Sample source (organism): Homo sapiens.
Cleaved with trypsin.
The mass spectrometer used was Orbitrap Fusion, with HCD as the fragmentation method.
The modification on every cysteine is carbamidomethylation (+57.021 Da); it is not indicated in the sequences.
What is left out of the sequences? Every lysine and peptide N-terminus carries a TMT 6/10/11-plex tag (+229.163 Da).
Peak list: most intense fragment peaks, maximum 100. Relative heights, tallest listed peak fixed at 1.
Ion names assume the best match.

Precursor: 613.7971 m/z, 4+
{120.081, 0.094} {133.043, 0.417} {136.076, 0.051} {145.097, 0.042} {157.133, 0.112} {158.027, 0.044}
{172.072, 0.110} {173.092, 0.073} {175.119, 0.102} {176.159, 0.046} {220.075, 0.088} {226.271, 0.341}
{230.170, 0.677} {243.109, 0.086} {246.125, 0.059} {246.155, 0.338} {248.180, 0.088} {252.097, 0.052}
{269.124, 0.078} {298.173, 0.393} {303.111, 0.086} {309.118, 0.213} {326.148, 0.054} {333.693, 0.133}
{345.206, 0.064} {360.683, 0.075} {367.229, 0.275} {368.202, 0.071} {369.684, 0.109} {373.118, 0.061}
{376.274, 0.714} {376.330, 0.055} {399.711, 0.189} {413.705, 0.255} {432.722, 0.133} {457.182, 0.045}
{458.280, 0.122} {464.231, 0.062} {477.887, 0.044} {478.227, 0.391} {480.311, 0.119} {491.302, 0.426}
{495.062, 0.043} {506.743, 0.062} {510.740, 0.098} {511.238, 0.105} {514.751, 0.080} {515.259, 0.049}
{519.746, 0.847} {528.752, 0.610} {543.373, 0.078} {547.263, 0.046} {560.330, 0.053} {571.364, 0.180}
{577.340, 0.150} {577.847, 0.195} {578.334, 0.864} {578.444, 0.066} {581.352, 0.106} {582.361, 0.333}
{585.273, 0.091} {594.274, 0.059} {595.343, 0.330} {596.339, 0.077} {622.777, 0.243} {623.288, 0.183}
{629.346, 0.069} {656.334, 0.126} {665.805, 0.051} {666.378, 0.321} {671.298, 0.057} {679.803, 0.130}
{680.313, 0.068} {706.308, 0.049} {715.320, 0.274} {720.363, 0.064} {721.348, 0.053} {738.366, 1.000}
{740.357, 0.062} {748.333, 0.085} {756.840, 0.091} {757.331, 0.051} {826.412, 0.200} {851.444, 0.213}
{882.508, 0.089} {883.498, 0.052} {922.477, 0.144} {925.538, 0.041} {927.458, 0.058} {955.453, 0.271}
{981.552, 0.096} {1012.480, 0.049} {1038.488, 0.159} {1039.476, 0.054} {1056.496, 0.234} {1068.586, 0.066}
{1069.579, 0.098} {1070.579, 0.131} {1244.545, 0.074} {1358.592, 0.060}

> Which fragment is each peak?
376.27 → y1 +K
491.30 → y2 +D
246.16 → y2^2
578.33 → y3 +S
738.37 → y4 +C
369.68 → y4^2
851.44 → y5 +I
922.48 → y6 +A
367.23 → b1 +H
480.31 → b2 +L
595.34 → b3 +D
298.17 → b3^2
666.38 → b4 +A
333.69 → b4^2
826.41 → b5 +C
413.71 → b5^2
955.45 → b6 +E
478.23 → b6^2
1056.50 → b7 +T
528.75 → b7^2
594.27 → b8^2 +M
1244.55 → b9 +G
622.78 → b9^2
1358.59 → b10 +N
679.80 → b10^2
715.32 → b11^2 +A
560.33 → y3-H2O
720.36 → y4-H2O
721.35 → y4-NH3
360.68 → y4-H2O^2
740.36 → y12-H2O^2
577.34 → b3-H2O
1038.49 → b7-H2O
519.75 → b7-H2O^2
585.27 → b8-H2O^2
671.30 → b10-NH3^2
706.31 → b11-H2O^2
756.84 → b12-H2O^2
757.33 → b12-NH3^2
927.46 → a6
145.10 → internal-AT-CO
172.07 → internal-GN
173.09 → internal-AT
243.11 → internal-GNA
303.11 → internal-MGN
133.04 → immonium C(cam)
230.17 → intact tag

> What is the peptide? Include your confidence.
- HLDACETMGNATAICSDK (0.99)

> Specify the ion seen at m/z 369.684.
The peak at m/z 369.684 is the ion y4^2, which here means the last 4 residues (CSDK), charge 2+.